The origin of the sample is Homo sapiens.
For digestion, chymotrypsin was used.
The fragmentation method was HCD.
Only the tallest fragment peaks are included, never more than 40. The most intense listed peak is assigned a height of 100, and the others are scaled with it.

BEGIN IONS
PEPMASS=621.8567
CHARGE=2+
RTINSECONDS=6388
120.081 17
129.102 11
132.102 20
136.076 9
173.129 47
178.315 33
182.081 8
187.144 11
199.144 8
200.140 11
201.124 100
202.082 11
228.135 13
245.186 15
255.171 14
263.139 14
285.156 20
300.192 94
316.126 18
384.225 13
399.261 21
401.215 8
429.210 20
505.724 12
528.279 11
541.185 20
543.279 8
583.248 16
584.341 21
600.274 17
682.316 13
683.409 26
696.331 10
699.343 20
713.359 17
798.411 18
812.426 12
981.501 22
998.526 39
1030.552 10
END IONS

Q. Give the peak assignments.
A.
- 132.102: y1
- 245.186: y2
- 201.124: b2
- 300.192: b3
- 399.261: b4
- 584.341: b6
- 683.409: b7
- 998.526: b10
- 543.279: y5-NH3
- 981.501: b10-NH3
- 173.129: a2
- 199.144: int VV
- 200.140: int QV-CO
- 202.082: int SN
- 228.135: int QV
- 285.156: int VGQ
- 316.126: int SNN
- 384.225: int VVGQ
- 429.210: int QVSN

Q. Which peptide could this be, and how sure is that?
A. {"SLVVGQVSNNLL": 0.99}